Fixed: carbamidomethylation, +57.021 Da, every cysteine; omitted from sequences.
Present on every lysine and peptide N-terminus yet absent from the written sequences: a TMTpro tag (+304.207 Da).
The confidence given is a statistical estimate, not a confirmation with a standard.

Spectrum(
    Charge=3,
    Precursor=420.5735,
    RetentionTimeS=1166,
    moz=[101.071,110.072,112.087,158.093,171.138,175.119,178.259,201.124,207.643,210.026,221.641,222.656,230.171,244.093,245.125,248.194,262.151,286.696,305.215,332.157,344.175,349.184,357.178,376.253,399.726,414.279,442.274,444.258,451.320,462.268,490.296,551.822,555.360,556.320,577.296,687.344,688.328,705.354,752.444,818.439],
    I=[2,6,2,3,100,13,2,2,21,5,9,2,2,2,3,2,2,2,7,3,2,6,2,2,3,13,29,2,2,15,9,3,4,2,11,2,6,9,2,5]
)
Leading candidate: HLQDLSSR 99%
Mods: only the fixed ones; Elemental formula: C47[13C]7H91N15[15N]2O17; Mass error: +2.6 ppm; From protein: Alpha-2-macroglobulin receptor-associated protein (Lrpap1, P55302); Protein positions: 344-351; Taxon: Mus musculus
Ions assigned:
- 442.274: b1
- 462.268: y4
- 175.119: y1
- 414.279: a1
- 577.296: y5
- 221.641: b1^2
- 705.354: y6
- 305.215: intact tag
- 688.328: y6-NH3
- 110.072: imm. H
- 349.184: y3
- 818.439: y7
- 555.360: b2
- 158.093: y1-NH3
- 332.157: y3-NH3
- 399.726: b4^2
- 245.125: y2-NH3
- 101.071: imm. Q
- 112.087: imm. R-NH3
- 244.093: int. QD
- 357.178: int. LQD
- 201.124: int. LS
- 344.175: y6-H2O^2
- 262.151: y2
- 687.344: y6-H2O
- 444.258: y4-H2O

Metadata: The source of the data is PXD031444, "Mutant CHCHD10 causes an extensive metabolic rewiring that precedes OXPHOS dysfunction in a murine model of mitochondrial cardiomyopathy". Sample species: Mus musculus. Recorded for this sample: material: heart. Protein cleavage by trypsin. Instrument and fragmentation method: Orbitrap Fusion Lumos, HCD.